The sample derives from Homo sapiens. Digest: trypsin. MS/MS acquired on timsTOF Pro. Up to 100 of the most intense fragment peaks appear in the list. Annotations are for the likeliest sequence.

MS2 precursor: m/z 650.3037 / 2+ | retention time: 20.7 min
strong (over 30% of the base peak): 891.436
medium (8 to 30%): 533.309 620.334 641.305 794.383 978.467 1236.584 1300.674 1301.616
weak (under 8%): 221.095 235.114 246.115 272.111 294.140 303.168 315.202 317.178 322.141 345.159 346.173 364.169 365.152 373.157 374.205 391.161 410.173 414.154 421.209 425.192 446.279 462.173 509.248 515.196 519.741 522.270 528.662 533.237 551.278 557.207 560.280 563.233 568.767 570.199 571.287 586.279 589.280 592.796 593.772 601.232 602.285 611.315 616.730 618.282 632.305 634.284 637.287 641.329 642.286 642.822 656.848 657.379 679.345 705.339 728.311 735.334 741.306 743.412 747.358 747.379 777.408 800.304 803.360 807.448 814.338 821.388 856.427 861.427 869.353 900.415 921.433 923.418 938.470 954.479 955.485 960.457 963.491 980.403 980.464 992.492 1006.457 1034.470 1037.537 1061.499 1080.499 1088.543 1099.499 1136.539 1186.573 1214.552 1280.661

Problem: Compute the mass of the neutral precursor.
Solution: A neutral mass of 1298.593 Da follows from (m/z − 1.00728) × 2.

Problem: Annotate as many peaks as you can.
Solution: 891.436 y8, 978.467 y9, 794.383 y7, 641.305 precursor-H2O++, 533.309 y5, 620.334 y6, 1136.539 y11, 391.161 b4-H2O, 568.767 y11++, 960.457 y9-H2O, 1061.499 y10-H2O, 221.095 b2, 294.140 a3, 322.141 b3, 446.279 y4

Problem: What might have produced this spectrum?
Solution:
1. YGTSPC[Propionamide]SSAVTR (high)

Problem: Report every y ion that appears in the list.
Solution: y4, y5, y6, y7, y8, y9 and y11.

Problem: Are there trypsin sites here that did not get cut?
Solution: No site was missed.